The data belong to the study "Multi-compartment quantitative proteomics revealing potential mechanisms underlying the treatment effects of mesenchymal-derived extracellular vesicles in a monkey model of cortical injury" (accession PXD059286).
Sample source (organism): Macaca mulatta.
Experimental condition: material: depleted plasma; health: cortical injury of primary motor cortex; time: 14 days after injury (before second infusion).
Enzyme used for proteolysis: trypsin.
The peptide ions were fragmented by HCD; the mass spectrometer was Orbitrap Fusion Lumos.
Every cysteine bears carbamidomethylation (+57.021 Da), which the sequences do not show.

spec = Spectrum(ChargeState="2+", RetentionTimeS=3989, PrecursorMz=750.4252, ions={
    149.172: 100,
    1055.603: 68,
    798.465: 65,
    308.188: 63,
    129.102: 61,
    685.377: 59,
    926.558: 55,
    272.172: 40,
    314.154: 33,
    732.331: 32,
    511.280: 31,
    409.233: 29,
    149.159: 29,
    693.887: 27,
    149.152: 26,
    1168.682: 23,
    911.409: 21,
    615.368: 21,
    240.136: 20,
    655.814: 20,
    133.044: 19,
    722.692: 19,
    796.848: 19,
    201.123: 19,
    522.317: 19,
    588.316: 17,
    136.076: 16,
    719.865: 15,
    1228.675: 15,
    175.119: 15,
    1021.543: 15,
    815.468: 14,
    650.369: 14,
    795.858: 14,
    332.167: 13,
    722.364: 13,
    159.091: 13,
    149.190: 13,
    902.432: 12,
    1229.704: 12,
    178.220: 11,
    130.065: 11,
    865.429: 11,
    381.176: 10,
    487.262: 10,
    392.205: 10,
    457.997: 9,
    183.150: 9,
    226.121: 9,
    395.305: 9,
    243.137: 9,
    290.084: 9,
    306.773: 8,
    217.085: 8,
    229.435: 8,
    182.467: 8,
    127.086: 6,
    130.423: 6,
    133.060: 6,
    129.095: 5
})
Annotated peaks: 175.119 [y1] | 272.172 [y2] | 409.233 [y3] | 522.317 [y4] | 685.377 [y5] | 798.465 [y6] | 926.558 [y7] | 1055.603 [y8] | 1168.682 [y9] | 650.369 [y10^2] | 693.887 [y11^2] | 201.123 [b2] | 332.167 [b3] | 815.468 [b7] | 1228.675 [b10] | 392.205 [y3-NH3] | 314.154 [b3-H2O] | 136.076 [immonium Y]
Interpretation: ISMLEKIYIHPR
Reliability: near certain, 99%
Modified residues: none
Cleavages seen: 11 of 11